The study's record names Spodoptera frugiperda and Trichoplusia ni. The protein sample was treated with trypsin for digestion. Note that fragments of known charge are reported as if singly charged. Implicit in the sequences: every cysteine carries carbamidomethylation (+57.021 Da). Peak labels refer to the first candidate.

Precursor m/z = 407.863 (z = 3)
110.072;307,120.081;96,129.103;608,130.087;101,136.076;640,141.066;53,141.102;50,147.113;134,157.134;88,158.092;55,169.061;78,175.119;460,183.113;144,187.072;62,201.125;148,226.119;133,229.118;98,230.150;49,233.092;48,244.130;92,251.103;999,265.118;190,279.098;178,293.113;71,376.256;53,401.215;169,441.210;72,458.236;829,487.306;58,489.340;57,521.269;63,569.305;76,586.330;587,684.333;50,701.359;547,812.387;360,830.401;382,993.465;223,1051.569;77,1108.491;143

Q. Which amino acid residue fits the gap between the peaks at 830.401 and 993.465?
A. The spacing comes out at 163.064. That corresponds to tyrosine (Y), residue mass 163.063.

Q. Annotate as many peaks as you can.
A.
  175.119 y(1) +R
  401.215 y(3) +PE
  458.236 y(4) +G
  586.330 y(5) +K
  701.359 y(6) +D
  830.401 y(7) +E
  993.465 y(8) +Y
  1108.491 y(9) +D
  229.118 b(2) +ID
  158.092 y(1)-NH3
  441.210 y(4)-NH3
  569.305 y(5)-NH3
  684.333 y(6)-NH3
  812.387 y(7)-H2O
  201.125 a(2)
  244.130 int. DK
  251.103 int. DY-CO
  265.118 int. YE-CO
  279.098 int. DY
  293.113 int. YE
  136.076 imm(Y)

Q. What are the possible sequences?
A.
  IDYEDKGPER	99%